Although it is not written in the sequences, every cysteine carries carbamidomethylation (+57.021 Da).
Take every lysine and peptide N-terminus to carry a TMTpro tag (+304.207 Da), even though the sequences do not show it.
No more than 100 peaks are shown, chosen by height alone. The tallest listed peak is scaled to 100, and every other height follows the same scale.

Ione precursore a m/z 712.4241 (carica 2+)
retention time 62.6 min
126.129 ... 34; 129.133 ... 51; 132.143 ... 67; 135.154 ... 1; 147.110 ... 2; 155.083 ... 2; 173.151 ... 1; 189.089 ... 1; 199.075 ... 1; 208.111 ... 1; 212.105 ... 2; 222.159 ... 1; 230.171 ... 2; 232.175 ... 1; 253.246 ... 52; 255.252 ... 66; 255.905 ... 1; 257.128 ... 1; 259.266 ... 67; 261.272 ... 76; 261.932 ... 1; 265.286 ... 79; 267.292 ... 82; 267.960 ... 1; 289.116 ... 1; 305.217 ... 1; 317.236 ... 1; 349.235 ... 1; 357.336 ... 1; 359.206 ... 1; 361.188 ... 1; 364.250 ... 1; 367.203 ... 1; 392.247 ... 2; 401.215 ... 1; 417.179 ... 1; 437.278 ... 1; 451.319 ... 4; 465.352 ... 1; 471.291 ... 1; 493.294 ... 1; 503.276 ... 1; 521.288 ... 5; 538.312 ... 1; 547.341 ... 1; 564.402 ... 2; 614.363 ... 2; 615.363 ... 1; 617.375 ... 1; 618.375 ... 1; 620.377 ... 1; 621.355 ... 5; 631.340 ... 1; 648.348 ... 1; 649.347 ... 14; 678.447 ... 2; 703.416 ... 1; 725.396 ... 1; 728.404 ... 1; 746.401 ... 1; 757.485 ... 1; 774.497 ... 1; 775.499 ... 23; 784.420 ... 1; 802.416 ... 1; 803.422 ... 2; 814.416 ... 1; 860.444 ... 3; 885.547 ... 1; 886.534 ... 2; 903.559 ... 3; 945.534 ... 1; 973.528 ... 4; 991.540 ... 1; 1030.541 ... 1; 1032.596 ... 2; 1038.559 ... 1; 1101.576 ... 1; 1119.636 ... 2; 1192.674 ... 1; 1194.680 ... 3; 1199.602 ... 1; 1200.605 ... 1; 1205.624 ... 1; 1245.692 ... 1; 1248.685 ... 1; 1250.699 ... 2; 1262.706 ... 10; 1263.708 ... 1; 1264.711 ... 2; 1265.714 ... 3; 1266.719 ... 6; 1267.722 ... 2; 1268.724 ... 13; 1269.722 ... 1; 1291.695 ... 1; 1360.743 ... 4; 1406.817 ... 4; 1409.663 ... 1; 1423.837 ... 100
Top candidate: SEQPGGLK (probable)
PTMs: only the fixed ones; Chemical formula: C50[13C]14H108N12[15N]4O19; Bonds covered: 7 of 7
Assignments: 126.129 -> tag reporter, 129.133 -> tag reporter, 132.143 -> tag reporter, 135.154 -> tag reporter, 305.217 -> intact tag, 364.250 -> a1, 392.247 -> b1, 451.319 -> y1, 493.294 -> a2, 503.276 -> b2-H2O, 521.288 -> b2, 564.402 -> y2, 621.355 -> a3, 631.340 -> b3-H2O, 649.347 -> b3, 678.447 -> y4, 703.416 -> precursor-H2O++, 746.401 -> b4, 775.499 -> y5, 803.422 -> b5, 860.444 -> b6, 886.534 -> y6-NH3, 903.559 -> y6, 945.534 -> a7, 973.528 -> b7, 1032.596 -> y7, 1423.837 -> precursor

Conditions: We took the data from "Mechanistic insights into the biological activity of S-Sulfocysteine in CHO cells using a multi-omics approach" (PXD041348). Sample origin: Cricetulus griseus. The proteins underwent trypsin digestion. Instrument: timsTOF Pro.